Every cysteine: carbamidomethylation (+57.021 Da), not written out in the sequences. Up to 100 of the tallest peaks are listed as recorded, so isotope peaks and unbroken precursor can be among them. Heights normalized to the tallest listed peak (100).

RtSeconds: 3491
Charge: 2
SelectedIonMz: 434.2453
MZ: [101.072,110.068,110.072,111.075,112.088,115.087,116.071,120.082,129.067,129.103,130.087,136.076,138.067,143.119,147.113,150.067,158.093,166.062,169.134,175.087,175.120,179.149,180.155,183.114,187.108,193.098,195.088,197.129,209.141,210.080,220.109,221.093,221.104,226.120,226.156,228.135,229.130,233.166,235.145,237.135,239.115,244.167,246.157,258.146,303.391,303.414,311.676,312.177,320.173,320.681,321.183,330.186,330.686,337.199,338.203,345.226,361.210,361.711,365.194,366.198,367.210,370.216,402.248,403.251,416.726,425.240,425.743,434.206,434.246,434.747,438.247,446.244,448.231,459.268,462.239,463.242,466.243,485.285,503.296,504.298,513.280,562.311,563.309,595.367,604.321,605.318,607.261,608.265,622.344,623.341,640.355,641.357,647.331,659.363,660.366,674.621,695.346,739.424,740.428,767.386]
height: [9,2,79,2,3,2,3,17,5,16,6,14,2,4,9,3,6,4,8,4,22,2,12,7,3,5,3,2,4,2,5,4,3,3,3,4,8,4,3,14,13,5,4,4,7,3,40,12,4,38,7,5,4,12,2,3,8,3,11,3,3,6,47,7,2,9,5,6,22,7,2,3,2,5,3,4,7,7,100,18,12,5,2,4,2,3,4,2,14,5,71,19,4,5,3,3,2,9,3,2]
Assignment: GAVHTGVAR
Match confidence: 0.99
Mods: none | Monoisotopic mass: 866.4722 Da | Cleavages seen: 7 of 8 | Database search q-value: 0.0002 | Protein match: ATP synthase subunit gamma, mitochondrial (ATPsyngamma, O01666) | Position in protein: 106-114 | Precursor neutral mass: 866.476 Da
Labelled peaks:
503.296 y5
110.072 imm(H)
640.355 y6
402.248 y4
311.676 y6-H2O++
320.681 y6++
434.246 parent++
175.120 y1
641.357 y6 13C
504.298 y5 13C
237.135 int(VH)
622.344 y6-H2O
239.115 int(HT)
337.199 a4
312.177 y6-H2O++ 13C
365.194 b4
739.424 y7
425.240 parent-H2O++
101.072 a2
361.210 y7-H2O++
229.130 y2-NH3
321.183 y6++ 13C
403.251 y4 13C
434.747 parent++ 13C
466.243 b5
485.285 y5-H2O
370.216 y7++
158.093 y1-NH3
129.067 b2
425.743 parent-H2O++ 13C
246.157 y2
258.146 int(TGV)
209.141 int(VH-CO)
228.135 b3
740.428 y7 13C
221.104 int(HT-H2O)
345.226 y3
112.088 imm(R-NH3)
366.198 b4 13C
361.711 y7-H2O++ 13C
448.231 b5-H2O
338.203 a4 13C
438.247 a5
111.075 imm(H) 13C
604.321 b7-H2O

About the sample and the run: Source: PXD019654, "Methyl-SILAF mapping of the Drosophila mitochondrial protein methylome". organism=Drosophila melanogaster. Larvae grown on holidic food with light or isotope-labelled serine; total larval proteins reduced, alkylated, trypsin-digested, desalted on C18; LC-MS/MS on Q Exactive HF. Digestion protease: trypsin. Fragmentation: HCD.